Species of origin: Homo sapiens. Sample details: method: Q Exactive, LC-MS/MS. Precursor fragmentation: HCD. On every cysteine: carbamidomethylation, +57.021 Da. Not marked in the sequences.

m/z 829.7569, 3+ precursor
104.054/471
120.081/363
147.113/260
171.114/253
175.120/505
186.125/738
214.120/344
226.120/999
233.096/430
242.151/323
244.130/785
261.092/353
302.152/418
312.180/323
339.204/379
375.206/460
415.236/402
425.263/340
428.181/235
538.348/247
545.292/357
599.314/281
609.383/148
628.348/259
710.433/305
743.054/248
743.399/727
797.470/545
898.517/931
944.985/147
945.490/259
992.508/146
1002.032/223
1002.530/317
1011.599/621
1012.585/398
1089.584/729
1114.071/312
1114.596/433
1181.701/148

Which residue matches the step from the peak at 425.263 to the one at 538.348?
The observed gap, 113.085, agrees with the residue mass of leucine or isoleucine (L/I), 113.084.

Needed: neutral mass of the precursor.
(m/z − 1.00728) × 3 = 2486.249 Da.

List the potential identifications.
1. MEPQLMQTSEMGILTSTALLHR - near certain

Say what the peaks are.
M immonium = 104.054; y1 = 175.120; a2 = 233.096; b2 = 261.092; internal MGI = 302.152; y2 = 312.180; internal PQL = 339.204; internal MGIL = 415.236; y3 = 425.263; y4 = 538.348; y5 = 609.383; y6 = 710.433; y7 = 797.470; y8 = 898.517; y17 2+ = 944.985; y17 2+ M+1 = 945.490; y9 = 1011.599; y11 = 1181.701

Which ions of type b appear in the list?
b2.

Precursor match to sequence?
The mass error is +6.3 ppm, as the calculated m/z is 829.7517.

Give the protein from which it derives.
FHF complex subunit HOOK interacting protein 2A (FHIP2A, Q5W0V3), residues 395 to 416.

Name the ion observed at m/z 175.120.
The peak at m/z 175.120 belongs to y1, i.e. the last residue (R), charge 1+.